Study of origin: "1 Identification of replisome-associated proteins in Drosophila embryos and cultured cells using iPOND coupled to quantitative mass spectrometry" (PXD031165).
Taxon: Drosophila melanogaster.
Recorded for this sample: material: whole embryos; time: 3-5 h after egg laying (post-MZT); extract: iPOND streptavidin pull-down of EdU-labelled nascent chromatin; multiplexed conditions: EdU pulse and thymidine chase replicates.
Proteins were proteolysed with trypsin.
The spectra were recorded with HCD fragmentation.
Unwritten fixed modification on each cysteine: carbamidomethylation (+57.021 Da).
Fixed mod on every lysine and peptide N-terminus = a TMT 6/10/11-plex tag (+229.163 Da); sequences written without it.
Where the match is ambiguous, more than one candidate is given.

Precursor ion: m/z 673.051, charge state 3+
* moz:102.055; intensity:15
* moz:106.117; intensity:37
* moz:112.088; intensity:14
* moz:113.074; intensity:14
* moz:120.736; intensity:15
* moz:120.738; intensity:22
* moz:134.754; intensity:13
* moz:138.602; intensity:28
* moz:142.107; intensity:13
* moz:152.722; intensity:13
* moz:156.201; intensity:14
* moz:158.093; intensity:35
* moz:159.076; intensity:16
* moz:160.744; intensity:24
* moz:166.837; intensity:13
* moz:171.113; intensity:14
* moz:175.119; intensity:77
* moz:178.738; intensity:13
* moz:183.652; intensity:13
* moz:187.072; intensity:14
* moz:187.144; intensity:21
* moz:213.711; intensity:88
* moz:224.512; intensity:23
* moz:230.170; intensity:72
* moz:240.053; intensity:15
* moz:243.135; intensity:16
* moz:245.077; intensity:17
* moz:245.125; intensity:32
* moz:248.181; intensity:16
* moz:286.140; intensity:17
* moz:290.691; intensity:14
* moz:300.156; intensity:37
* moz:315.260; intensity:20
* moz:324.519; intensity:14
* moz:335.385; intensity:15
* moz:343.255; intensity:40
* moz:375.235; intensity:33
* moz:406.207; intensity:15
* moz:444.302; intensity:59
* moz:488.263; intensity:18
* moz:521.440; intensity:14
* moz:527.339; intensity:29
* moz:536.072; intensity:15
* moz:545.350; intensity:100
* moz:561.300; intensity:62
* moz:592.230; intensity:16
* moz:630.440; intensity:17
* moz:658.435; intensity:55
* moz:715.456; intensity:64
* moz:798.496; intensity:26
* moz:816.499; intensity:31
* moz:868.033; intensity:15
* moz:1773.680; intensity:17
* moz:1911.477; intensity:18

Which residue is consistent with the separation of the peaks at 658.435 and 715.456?
The residue matching the gap of 57.021 is glycine (G), residue mass 57.021.

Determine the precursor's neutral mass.
M = (m/z − 1.00728) × 3 = 2016.131 Da.

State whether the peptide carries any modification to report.
Negative.

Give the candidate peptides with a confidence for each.
LTTLGTLGDEILGEISR (99%)

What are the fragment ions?
y(1) (175.119), y(3) (375.235), y(5) (561.300), b(1) (343.255), b(2) (444.302), b(3) (545.350), b(4) (658.435), b(5) (715.456), b(6) (816.499), y(1)-NH3 (158.093), y(2)-NH3 (245.125), b(3)-H2O (527.339), b(6)-H2O (798.496), a(1) (315.260), a(4) (630.440), internal GT (159.076), internal LG (171.113), internal GE (187.072), internal EI (243.135), internal DE (245.077), internal LGD (286.140), internal LGE (300.156), imm E (102.055), imm R-NH3 (112.088), intact tag (230.170)

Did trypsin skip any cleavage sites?
None were missed.

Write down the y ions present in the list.
y1, y3 and y5.